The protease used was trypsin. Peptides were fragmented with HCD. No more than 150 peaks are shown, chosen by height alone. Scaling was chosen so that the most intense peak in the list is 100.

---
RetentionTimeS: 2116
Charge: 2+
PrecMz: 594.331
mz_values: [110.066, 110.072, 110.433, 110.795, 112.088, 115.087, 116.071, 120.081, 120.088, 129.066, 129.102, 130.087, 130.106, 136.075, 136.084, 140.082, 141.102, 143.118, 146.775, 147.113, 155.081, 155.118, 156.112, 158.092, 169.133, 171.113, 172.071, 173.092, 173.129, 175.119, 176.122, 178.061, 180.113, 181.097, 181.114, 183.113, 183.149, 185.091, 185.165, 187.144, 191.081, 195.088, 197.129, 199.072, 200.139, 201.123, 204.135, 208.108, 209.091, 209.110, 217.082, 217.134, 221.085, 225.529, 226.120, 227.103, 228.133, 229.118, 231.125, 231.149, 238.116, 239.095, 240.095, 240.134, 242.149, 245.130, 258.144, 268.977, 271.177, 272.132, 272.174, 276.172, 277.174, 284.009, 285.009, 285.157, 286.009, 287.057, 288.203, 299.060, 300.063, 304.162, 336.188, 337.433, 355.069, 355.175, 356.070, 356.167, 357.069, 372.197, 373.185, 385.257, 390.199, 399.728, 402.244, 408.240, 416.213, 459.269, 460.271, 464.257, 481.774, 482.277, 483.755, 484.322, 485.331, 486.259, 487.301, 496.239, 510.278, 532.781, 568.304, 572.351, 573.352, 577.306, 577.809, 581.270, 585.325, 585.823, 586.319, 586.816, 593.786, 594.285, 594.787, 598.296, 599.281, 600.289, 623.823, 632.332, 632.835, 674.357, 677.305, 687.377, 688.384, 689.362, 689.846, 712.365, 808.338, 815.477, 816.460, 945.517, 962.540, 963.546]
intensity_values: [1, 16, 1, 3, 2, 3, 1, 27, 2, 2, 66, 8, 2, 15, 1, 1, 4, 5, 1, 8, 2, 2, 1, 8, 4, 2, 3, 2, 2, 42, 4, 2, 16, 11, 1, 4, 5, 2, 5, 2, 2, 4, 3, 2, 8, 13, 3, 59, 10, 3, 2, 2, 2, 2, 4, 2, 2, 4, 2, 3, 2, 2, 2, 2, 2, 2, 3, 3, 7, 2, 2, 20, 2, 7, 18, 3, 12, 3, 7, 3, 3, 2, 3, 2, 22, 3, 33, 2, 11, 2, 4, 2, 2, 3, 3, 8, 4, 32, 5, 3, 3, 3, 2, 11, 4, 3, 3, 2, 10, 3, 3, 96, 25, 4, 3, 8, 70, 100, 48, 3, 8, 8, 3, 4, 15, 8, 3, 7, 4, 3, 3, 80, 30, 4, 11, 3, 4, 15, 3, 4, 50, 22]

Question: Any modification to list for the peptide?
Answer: No reportable modification.

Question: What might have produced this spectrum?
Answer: QPFKDLGNLR (prob. 99%)

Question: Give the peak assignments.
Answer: 112.088 -> imm. R-17, 120.081 -> imm. F, 143.118 -> int(LG-28), 158.092 -> y1-17, 171.113 -> int(LG), 172.071 -> int(GN), 175.119 -> y1, 176.122 -> y1 isotope, 200.139 -> int(NL-28), 201.123 -> int(DL-28), 208.108 -> b2-18, 209.091 -> b2-17, 209.110 -> b2-18 isotope, 217.134 -> int(PF-28), 226.120 -> b2, 228.133 -> int(NL), 229.118 -> int(DL), 245.130 -> int(PF), 271.177 -> y2-17, 276.172 -> int(FK), 277.174 -> int(FK) isotope, 285.157 -> int(LGN), 288.203 -> y2, 355.175 -> b3-18, 373.185 -> b3, 399.728 -> y7-17^2+, 402.244 -> y3, 408.240 -> y7^2+, 459.269 -> y4, 460.271 -> y4 isotope, 481.774 -> y8^2+, 482.277 -> y8^2+ isotope, 572.351 -> y5, 573.352 -> y5 isotope, 585.325 -> prec-18^2+, 585.823 -> prec-17^2+, 586.319 -> prec-17^2+ isotope, 586.816 -> prec-17^2+ 2nd isotope, 598.296 -> b5-18, 599.281 -> b5-17, 600.289 -> b5-17 isotope, 687.377 -> y6, 688.384 -> y6 isotope, 712.365 -> b6-17, 815.477 -> y7, 945.517 -> y8-17, 962.540 -> y8, 963.546 -> y8 isotope